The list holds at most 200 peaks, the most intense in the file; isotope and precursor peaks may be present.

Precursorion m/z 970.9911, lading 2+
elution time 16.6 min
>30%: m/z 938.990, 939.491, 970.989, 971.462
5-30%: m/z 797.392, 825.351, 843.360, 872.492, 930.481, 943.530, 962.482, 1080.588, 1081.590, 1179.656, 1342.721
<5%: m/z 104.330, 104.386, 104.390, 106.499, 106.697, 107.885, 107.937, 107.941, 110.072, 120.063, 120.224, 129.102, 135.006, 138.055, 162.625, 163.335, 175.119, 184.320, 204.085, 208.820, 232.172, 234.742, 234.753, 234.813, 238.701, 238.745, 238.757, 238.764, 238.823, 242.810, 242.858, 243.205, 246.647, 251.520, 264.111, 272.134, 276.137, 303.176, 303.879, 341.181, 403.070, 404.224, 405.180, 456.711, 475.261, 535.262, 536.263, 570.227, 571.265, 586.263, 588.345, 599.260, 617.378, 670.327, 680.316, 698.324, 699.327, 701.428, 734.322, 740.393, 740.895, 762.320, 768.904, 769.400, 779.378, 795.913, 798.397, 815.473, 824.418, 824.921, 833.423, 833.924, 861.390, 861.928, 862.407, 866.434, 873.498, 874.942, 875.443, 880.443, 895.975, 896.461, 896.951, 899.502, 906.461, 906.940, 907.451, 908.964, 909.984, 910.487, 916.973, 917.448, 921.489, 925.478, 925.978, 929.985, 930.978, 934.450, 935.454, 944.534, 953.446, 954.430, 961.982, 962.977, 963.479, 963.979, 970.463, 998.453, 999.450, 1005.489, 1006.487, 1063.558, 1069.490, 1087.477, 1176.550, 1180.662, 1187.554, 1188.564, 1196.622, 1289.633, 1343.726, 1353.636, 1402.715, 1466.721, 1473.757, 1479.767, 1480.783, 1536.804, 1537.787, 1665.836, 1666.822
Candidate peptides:
- KM(+15.99)EGHYVHAGNIIATQR (0.99)
PTMs: oxidation on M2
Molecular formula: C83H133N27O25S
Monoisotopic mass: 1939.9687 Da
Precursor mass error: -0.5 ppm
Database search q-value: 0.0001
Source protein: Large ribosomal subunit protein bL27m (MRPL27, Q9P0M9)
Protein's organism: Homo sapiens
Measured neutral mass: 1939.968 Da
Order not shown by the fragments: none
Labelled peaks: 175.119 -> y1, 303.176 -> y2, 404.224 -> y3, 475.261 -> y4, 588.345 -> y5, 701.428 -> y6, 815.473 -> y7, 872.492 -> y8, 943.530 -> y9, 1080.588 -> y10, 1179.656 -> y11, 1342.721 -> y12, 1479.767 -> y13, 740.393 -> y13++, 1536.804 -> y14, 768.904 -> y14++, 1665.836 -> y15, 833.423 -> y15++, 906.940 -> y16++, 276.137 -> b2, 405.180 -> b3, 599.260 -> b5, 762.320 -> b6, 861.390 -> b7, 998.453 -> b8, 1069.490 -> b9, 1353.636 -> b12, 1466.721 -> b13, 1063.558 -> y10-NH3, 824.418 -> y15-H2O++, 874.942 -> y16-CH4SO++, 341.181 -> b3-CH4SO, 535.262 -> b5-CH4SO, 698.324 -> b6-CH4SO, 797.392 -> b7-CH4SO, 934.450 -> b8-CH4SO, 1005.489 -> b9-CH4SO, 1176.550 -> b11-CH4SO, 1289.633 -> b12-CH4SO, 1402.715 -> b13-CH4SO, 1473.757 -> b14-CH4SO, 571.265 -> a5, 734.322 -> a6, 938.990 -> parent-CH4SO++, 961.982 -> parent-H2O++, 962.482 -> parent-NH3++, 970.989 -> parent++, 110.072 -> imm H, 536.263 -> b5-CH4SO 13C, 699.327 -> b6-CH4SO 13C, 740.895 -> y13++ 13C, 769.400 -> y14++ 13C, 798.397 -> b7-CH4SO 13C, 824.921 -> y15-H2O++ 13C, 833.924 -> y15++ 13C, 873.498 -> y8 13C, 875.443 -> y16-CH4SO++ 13C, 935.454 -> b8-CH4SO 13C, 939.491 -> parent-CH4SO++ 13C, 944.534 -> y9 13C, 962.977 -> parent-NH3++ 13C, 963.479 -> parent-NH3++ 13C2, 963.979 -> parent-NH3++ 13C3, 999.450 -> b8 13C, 1006.487 -> b9-CH4SO 13C, 1081.590 -> y10 13C, 1180.662 -> y11 13C, 1343.726 -> y12 13C, 1480.783 -> y13 13C

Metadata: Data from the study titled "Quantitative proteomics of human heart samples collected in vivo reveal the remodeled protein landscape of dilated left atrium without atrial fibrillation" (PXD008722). The material is from Homo sapiens. Recorded for this sample: material: right atrium biopsy; clinical group: mitral valve regurgitation; fraction: 9. Cleavage enzyme: trypsin. How were the spectra acquired? On Q Exactive, using HCD.